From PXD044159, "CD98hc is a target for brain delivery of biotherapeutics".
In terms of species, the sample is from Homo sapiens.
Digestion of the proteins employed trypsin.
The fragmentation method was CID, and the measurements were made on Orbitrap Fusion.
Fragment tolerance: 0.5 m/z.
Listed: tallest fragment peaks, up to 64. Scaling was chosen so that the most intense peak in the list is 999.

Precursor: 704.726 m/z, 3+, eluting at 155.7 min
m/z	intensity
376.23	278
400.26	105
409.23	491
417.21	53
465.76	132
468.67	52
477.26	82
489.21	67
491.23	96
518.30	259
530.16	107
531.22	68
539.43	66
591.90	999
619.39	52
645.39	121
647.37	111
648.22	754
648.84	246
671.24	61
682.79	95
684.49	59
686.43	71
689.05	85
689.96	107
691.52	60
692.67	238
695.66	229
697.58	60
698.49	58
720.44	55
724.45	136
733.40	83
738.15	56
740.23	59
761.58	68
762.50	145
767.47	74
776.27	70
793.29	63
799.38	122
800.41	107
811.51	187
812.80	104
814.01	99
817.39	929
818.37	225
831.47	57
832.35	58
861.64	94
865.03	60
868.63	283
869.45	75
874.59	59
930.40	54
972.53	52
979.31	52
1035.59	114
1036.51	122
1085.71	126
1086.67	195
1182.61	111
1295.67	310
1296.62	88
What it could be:
* (tmt)-FTEDTIVFLPQTDK(tmt): 99%
Formula: C92[13C]8H156N18[15N]2O29 | Intensity explained: 58% | Backbone bonds with an ion: 8 of 13 | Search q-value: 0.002 | Source protein: Prostaglandin-H2 D-isomerase (PTGDS, P41222) | Organism: Homo sapiens | Order taken from the database: T2-T5, I6-V7, Q11-T12
Fragment ions: y1+ = 376.23 | y5++ = 409.23 | y6++ = 465.76 | y2+ = 491.23 | b7++ = 518.30 | y7++ = 539.43 | b8++ = 591.90 | y9++ = 645.39 | b9++ = 648.22 | y4+ = 720.44 | y5-H2O+ = 799.38 | b12++ = 811.51 | y5+ = 817.39 | y5+ M+1 = 818.37 | y13++ = 868.63 | y6+ = 930.40 | b7+ = 1035.59 | b8+ = 1182.61 | b9+ = 1295.67 | b9+ M+1 = 1296.62